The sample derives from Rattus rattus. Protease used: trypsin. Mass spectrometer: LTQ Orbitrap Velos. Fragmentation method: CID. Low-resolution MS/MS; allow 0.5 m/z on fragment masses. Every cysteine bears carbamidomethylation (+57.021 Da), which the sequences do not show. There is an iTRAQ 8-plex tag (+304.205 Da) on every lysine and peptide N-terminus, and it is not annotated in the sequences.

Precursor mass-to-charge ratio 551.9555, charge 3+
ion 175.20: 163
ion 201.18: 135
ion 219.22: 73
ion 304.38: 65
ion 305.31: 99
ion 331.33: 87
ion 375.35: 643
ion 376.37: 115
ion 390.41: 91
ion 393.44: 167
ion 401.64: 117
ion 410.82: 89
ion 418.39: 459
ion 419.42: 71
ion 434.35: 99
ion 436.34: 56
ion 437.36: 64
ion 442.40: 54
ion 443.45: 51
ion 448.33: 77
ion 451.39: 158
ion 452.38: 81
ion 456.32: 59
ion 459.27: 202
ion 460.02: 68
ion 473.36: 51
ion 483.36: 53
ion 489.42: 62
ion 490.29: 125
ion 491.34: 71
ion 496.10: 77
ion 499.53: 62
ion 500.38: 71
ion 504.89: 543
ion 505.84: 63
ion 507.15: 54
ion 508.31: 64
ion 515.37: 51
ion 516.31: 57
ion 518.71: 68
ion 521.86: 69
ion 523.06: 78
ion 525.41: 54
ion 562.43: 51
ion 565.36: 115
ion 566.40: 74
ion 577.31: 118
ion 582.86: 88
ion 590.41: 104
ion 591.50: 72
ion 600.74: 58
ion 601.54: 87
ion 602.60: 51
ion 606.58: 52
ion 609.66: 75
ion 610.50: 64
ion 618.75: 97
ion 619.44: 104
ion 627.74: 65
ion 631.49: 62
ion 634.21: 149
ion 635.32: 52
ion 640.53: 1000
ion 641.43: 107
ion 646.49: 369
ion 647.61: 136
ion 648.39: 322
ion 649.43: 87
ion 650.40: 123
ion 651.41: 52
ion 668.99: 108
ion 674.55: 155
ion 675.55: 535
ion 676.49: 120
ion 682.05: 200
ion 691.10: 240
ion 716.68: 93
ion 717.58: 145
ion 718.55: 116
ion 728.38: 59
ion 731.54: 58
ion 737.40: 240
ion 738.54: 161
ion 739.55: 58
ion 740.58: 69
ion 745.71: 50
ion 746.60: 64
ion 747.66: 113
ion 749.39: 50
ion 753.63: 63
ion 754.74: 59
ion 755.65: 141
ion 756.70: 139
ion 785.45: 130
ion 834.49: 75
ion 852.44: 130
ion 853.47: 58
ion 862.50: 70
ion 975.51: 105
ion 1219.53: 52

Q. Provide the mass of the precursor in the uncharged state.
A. Mass (neutral) 1652.845 Da, computed as (m/z − 1.00728) × 3.

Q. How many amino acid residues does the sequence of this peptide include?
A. It has 11 residues.

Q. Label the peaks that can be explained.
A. 175.20: y1 | 375.35: y3 | 490.29: y4 | 650.40: y5 | 737.40: y6 | 852.44: y7 | 504.89: y8++ | 562.43: y9++ | 618.75: y10++ | 418.39: b1 | 646.49: b3 | 459.27: b5++ | 582.86: b7++ | 640.53: b8++ | 691.10: b9++ | 740.58: b10++ | 473.36: y4-NH3 | 682.05: b9-H2O++ | 390.41: a1 | 376.37: y3 13C | 419.42: b1 13C | 647.61: b3 13C | 651.41: y5 13C | 853.47: y7 13C

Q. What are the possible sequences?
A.
* LLDRDSCDTVR (0.99)

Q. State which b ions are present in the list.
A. b1, b3, b5, b7, b8, b9 and b10.